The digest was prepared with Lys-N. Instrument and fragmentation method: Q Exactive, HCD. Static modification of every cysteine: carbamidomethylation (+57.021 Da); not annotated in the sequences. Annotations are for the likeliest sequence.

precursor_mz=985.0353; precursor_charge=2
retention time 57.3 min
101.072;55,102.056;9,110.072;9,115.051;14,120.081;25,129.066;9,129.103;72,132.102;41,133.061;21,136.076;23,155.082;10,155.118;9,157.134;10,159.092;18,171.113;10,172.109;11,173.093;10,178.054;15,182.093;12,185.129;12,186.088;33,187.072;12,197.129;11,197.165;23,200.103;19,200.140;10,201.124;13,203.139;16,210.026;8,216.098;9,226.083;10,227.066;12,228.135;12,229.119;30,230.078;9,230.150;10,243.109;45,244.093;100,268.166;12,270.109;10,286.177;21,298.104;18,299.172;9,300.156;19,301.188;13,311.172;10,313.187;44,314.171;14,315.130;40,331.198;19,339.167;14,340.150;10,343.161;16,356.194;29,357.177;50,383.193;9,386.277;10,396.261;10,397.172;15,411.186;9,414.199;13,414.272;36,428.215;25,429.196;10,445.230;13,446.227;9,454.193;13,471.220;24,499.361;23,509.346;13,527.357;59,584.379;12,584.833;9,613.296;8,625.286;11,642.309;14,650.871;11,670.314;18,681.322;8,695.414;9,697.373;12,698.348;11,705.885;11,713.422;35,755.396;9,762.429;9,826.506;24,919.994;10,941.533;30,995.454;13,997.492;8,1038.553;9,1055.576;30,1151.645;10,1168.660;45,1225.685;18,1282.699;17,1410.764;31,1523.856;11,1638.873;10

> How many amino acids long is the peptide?
19 residues long.

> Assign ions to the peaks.
527.357 b5
101.072 Imm-Q
357.177 int. QLD
243.109 int. GGQ
1168.660 b11
313.187 y3-H2O
132.102 y1
315.130 int. DQA
414.272 b4
713.422 b7
1410.764 b14
1055.576 b10
941.533 b9
356.194 int. LGGQ
428.215 y4-H2O
826.506 b8
499.361 a5
286.177 int. TAL
331.198 y3
300.156 int. LGE
1225.685 b12
1282.699 b13
203.139 y2
343.161 int. LDN
314.171 y3-NH3
301.188 b3
414.199 int. GQLD
509.346 b5-H2O
228.135 int. LGG
697.373 b14-NH3²⁺
185.129 y2-H2O
584.379 b6
268.166 int. TAL-H2O
1523.856 b15
705.885 b14²⁺
386.277 a4
230.150 b2
396.261 b4-H2O
429.196 y4-NH3
1638.873 b16
102.056 Imm-E
584.833 b11²⁺
299.172 int. GQL
446.227 y4
762.429 b15²⁺
695.414 b7-H2O
1038.553 b10-NH3

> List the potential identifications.
KTALLGELDNLGGQLDQAI
ID confidence: confident, 99%
Other contenders: none close

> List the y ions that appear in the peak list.
y1, y2, y3 and y4.

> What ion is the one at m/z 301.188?
m/z 301.188, ion b3, the first 3 residues (KTA), charge 1+.

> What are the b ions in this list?
b2, b3, b4, b5, b6, b7, b8, b9, b10, b11, b12, b13, b14, b15 and b16.

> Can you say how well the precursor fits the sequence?
The deviation from the calculated m/z of 985.0337 is +1.7 ppm.